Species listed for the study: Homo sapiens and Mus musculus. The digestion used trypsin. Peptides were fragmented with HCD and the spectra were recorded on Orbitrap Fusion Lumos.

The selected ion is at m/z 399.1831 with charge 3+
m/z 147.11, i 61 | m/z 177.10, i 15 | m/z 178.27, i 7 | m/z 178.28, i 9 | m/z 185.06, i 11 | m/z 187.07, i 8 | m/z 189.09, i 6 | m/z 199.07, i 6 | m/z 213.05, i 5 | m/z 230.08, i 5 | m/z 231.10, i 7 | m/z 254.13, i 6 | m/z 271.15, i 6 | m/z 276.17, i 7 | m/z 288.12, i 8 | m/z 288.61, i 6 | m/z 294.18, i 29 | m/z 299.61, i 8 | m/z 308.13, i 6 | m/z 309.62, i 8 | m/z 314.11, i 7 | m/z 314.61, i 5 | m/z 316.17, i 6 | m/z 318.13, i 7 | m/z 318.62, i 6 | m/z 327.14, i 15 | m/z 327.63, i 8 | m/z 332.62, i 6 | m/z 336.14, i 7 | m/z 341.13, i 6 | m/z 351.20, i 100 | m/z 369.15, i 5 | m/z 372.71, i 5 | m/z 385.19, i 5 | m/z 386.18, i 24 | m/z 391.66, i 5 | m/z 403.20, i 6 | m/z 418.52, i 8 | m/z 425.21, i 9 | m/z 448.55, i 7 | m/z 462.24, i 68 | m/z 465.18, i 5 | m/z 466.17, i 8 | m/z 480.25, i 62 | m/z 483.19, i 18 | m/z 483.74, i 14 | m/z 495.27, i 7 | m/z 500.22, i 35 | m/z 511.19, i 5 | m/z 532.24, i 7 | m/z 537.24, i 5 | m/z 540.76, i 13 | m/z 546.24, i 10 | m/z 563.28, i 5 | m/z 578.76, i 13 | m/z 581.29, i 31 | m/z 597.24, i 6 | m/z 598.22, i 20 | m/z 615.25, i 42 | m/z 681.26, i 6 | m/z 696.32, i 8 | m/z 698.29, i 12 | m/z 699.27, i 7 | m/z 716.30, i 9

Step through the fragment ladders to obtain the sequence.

With a charge of 3+, the precursor at m/z 399.1831 amounts to 1194.527 Da as a neutral molecule.

The y-ion series, read from the C-terminus, with a start of 19.018 (water plus a proton):
y1 147.11: +128.09 = K
y2 294.18: +147.07 = F
y3 351.20: +57.02 = G
y4 480.25: +129.05 = E
y5 581.29: +101.04 = T
y6 696.32: +115.03 = D
Last y ion to MH+: 499.21 = a gap (residues unknown)

The b-ion series, read from the N-terminus, with a start of 1.007 (one proton):
b2 230.08: +229.07 = possibly D + N
b3 386.18: +156.10 = R
b4 500.22: +114.04 = N
b5 615.25: +115.03 = D
b6 716.30: +101.05 = T

Result: <229.07>RNDTEGFK, incomplete where a mass is shown.

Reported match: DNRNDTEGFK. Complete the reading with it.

The gap of 229.07 is DN, calculated 229.070.
Total: 1194.527 Da calculated, 1194.527 Da from the precursor.

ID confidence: 0.99
Peak labels:
y1	147.11
int EG	187.07
b2-NH3	213.05
b2	230.08
int TE	231.10
int NR	271.15
y2-H2O	276.17
int TEG	288.12
y2	294.18
b5-NH3++	299.61
b5++	308.13
y3	351.20
b3-NH3	369.15
int NRN	385.19
b3	386.18
y4-H2O	462.24
y4	480.25
b4-NH3	483.19
y8++	483.74
b4	500.22
y9-NH3++	532.24
y9++	540.76
y5-H2O	563.28
y5	581.29
b5-H2O	597.24
b5-NH3	598.22
b5	615.25
y6	696.32
b6-H2O	698.29
b6-NH3	699.27
b6	716.30